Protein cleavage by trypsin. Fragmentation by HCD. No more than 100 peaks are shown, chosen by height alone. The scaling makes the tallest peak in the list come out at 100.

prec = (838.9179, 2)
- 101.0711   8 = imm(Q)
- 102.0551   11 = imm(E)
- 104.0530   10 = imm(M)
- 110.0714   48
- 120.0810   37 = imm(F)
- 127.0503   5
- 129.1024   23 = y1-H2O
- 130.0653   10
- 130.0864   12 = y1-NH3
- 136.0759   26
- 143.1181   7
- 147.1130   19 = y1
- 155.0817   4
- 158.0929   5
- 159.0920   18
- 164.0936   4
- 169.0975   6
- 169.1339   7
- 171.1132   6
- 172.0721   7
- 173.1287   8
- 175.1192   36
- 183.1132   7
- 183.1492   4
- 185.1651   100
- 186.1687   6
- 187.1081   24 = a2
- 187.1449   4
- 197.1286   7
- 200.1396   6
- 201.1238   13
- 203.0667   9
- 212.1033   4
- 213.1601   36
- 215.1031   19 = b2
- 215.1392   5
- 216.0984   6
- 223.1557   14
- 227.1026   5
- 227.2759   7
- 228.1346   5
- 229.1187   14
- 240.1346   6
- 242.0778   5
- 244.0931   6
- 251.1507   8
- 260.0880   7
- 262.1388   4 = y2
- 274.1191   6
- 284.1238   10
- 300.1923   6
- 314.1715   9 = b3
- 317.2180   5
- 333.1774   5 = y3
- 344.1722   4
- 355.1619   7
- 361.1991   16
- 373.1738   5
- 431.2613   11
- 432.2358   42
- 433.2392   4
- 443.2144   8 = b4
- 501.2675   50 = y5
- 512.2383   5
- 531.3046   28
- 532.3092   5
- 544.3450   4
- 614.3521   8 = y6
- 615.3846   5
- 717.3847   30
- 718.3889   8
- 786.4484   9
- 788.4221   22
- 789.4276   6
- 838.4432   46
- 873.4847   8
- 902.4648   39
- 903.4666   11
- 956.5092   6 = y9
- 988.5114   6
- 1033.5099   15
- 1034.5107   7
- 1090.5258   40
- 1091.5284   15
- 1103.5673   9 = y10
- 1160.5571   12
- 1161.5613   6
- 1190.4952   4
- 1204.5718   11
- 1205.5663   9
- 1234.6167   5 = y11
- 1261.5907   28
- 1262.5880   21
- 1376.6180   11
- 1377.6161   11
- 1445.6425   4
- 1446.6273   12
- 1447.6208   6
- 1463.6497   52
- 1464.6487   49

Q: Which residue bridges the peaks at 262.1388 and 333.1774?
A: Spacing 71.0386 -> alanine (A), residue mass 71.0371.

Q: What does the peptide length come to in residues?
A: Residues: 15.

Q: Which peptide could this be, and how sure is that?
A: DVVEMFDQVIPAADK (prob. 0.99)

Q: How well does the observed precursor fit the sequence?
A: A theoretical m/z of 838.9136 puts the error at +5.1 ppm.

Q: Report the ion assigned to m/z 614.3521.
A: m/z 614.3521 is y6: the last 6 residues (IPAADK), charge 1+.